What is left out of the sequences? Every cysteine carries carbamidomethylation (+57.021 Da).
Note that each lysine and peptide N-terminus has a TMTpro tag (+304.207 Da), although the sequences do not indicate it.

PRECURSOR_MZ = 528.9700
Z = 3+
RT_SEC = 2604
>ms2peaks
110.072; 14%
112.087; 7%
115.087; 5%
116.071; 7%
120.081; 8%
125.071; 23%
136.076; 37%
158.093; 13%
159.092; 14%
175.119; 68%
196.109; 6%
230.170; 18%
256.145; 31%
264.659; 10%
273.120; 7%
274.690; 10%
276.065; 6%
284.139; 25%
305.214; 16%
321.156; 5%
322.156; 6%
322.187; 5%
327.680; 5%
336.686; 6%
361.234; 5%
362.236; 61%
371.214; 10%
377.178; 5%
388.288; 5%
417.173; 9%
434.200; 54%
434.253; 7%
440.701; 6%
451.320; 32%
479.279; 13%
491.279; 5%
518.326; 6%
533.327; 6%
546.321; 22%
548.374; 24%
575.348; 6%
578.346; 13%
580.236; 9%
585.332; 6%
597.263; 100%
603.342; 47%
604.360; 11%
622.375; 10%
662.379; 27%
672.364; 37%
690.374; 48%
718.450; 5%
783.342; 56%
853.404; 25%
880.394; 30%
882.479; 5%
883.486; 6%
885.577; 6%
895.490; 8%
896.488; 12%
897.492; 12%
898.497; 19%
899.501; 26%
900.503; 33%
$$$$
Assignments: y2²⁺ 274.690, intact tag 305.214, y1 451.320, b2 479.279, y2 548.374, b3 578.346, b5 853.404
Proposed peptides:
#1 SSVCDIAPK, 90%
Modifications: only the fixed ones
Elemental formula: C56[13C]14H119N13[15N]4O21S
Precursor mass error: +2.7 ppm
Share of listed intensity explained: 11%
Bond coverage: 5 of 8
Observed mass: 1583.888 Da
Order not fixed by the main ion series: S1-S2, C4-D5, I6-A7

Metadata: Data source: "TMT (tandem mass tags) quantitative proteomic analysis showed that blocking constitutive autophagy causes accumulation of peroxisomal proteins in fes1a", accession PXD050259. organism=Arabidopsis thaliana. Digestion enzyme: trypsin. For these measurements the instrument was Q Exactive HF and fragmentation was done by HCD.